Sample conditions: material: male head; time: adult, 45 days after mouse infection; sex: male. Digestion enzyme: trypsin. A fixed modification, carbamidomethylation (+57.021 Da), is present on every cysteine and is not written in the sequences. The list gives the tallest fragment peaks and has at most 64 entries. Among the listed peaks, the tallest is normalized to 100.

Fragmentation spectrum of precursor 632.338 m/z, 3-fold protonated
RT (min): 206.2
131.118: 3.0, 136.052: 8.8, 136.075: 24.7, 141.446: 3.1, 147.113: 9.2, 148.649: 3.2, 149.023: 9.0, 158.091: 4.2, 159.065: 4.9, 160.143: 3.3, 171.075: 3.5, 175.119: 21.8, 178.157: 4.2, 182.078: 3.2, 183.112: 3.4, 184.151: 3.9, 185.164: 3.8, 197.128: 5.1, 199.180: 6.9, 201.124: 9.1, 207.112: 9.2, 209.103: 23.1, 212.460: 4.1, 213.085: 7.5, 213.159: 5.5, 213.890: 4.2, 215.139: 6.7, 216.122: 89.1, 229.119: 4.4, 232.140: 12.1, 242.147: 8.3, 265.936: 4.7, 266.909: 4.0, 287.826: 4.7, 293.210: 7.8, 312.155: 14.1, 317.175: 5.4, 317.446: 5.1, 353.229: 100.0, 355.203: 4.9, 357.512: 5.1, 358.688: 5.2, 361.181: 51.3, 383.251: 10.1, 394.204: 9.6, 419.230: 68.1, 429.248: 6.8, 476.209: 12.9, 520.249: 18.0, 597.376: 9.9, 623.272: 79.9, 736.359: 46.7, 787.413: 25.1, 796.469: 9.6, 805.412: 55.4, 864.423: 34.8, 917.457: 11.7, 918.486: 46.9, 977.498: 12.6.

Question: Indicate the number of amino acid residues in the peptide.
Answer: Peptide length = 17 residues.

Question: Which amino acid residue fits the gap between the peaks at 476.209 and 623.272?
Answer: It works out to 147.063, which fits phenylalanine (F) (residue mass 147.068).

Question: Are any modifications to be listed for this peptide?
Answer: No reportable modification.

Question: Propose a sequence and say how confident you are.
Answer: AHPDVLTALLQLFDEGR - confident

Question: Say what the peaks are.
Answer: 623.272 is y5, 805.412 is b8, 361.181 is y3, 736.359 is y6, 864.423 is y7, 787.413 is b8-18, 209.103 is b2, 175.119 is y1, 520.249 is b5, 312.155 is int PDV, 476.209 is y4, 977.498 is y8, 232.140 is y2, 394.204 is b8-18^2, 242.147 is int LQ, 213.085 is int PD, 215.139 is int LT, 213.159 is int VL, 317.175 is b6^2, 358.688 is b7-18^2, 197.128 is int LT-18, 158.091 is y1-17, 185.164 is int VL-28

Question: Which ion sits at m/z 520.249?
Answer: At m/z 520.249 the ion is b5, which denotes the first 5 residues (AHPDV), charge 1+.

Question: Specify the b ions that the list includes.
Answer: b2, b5, b6 and b8.

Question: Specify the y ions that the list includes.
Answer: y1, y2, y3, y4, y5, y6, y7 and y8.